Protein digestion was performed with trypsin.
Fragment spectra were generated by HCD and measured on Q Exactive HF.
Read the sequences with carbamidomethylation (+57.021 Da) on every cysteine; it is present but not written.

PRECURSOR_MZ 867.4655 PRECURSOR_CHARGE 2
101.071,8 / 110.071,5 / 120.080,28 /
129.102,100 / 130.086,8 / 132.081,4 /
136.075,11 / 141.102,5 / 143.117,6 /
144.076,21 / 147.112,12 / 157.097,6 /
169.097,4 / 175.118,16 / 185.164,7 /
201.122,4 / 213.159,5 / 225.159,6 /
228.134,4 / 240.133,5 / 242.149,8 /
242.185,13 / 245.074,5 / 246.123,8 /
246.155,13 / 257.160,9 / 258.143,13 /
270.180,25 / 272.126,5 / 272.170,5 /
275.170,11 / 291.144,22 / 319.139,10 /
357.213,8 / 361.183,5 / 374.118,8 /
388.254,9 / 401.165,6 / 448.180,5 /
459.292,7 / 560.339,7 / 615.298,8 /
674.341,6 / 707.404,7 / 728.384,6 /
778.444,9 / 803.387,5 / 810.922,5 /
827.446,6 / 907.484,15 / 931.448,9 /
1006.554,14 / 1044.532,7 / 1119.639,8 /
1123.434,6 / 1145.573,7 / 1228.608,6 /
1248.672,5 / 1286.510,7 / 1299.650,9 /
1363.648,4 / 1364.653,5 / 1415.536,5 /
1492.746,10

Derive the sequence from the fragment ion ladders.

Precursor (2+) at m/z 867.4655: neutral mass 1732.916 Da.

Take water plus a proton (19.018) as the start and read the y series from the C-terminus:
y1 147.112: +128.094 = K
y2 275.170: +128.058 = Q
y3 388.254: +113.084 = L/I
y4 459.292: +71.038 = A
y5 560.339: +101.047 = T
y6 707.404: +147.065 = F
y7 778.444: +71.040 = A
y8 907.484: +129.040 = E
y9 1006.554: +99.070 = V
y10 1119.639: +113.085 = L/I
y11 1248.672: +129.033 = E
y13 1492.746: +244.074 = possibly D + E, or M(+15.99) + P
Taking the last y ion from MH+ leaves 241.18 = possibly K + L/I

b ions, from the N-terminus, starting at a proton (1.007):
b2 242.185: +241.178 = possibly K + L/I
b3 357.213: +115.028 = D
b5 615.298: +258.085 = perhaps E + E
b6 728.384: +113.086 = L/I
b7 827.446: +99.062 = V

From b 357.213, y 1248.672 and the neutral mass: 129.05 = E

Together the steps give [gap 241.178]DEELVEAFTALQK, with each open stretch written as its mass. L stands for leucine or isoleucine, which have the same mass.

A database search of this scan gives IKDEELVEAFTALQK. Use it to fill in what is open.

241.178 Da is IK, whose residues add up to 241.179.
Whole peptide: calculated 1732.925 Da, measured 1732.916.

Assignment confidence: 0.99
Peak assignments: 101.07 imm. Q, 120.08 imm. F, 129.10 y1-H2O, 130.09 y1-NH3, 147.11 y1, 225.16 b2-NH3, 242.19 b2, 257.16 y2-H2O, 258.14 y2-NH3, 275.17 y2, 357.21 b3, 374.12 int DEE, 388.25 y3, 459.29 y4, 560.34 y5, 615.30 b5, 707.40 y6, 728.38 b6, 778.44 y7, 810.92 y14++, 827.45 b7, 907.48 y8, 1006.55 y9, 1119.64 y10, 1248.67 y11, 1492.75 y13